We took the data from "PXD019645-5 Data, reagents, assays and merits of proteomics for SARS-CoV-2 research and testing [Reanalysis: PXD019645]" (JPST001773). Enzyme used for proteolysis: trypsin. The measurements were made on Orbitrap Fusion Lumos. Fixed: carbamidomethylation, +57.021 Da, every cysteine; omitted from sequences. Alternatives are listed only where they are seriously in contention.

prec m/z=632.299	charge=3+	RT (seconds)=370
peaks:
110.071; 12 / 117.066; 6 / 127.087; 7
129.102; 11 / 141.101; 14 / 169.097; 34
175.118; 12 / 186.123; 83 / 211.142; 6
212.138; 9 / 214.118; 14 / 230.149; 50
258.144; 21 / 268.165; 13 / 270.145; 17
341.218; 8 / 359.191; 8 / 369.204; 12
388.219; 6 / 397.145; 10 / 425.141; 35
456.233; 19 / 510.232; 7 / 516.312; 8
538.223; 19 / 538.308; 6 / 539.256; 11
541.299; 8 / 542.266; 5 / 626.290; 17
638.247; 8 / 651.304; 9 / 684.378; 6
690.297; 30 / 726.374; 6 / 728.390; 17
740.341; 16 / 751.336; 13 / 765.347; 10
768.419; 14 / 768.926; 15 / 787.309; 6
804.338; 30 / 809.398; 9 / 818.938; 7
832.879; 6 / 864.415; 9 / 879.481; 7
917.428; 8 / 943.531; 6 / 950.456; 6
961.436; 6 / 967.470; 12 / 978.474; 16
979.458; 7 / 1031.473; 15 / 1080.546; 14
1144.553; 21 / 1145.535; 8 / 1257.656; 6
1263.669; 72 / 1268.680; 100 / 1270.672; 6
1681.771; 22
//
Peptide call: NVDDGHIININSM[Oxidation]SGHR (99%)
Monoisotopic mass: 1893.8752 Da
Backbone bonds with an ion: 11 of 16
Peak identities:
| m/z | ion |
|---|---|
| 186.123 | a2 |
| 425.141 | internal DDGH |
| 690.297 | y6 |
| 804.338 | y7 |
| 1681.771 | y15 |
| 1144.553 | y10 |
| 456.233 | y4 |
| 626.290 | p-18^3 |
| 978.474 | b9 |
| 740.341 | y7-64 |
| 1031.473 | y9 |
| 214.118 | b2 |
| 751.336 | b7 |
| 175.118 | y1 |
| 967.470 | y9-64 |
| 110.071 | Imm-H |
| 369.204 | y3 |
| 864.415 | b8 |
| 917.428 | y8 |
| 341.218 | internal IIN |
| 638.247 | b6 |
| 1257.656 | y11 |
| 787.309 | y7-17 |
| 961.436 | b9-17 |
| 832.879 | y15-17^2 |
| 726.374 | y13^2 |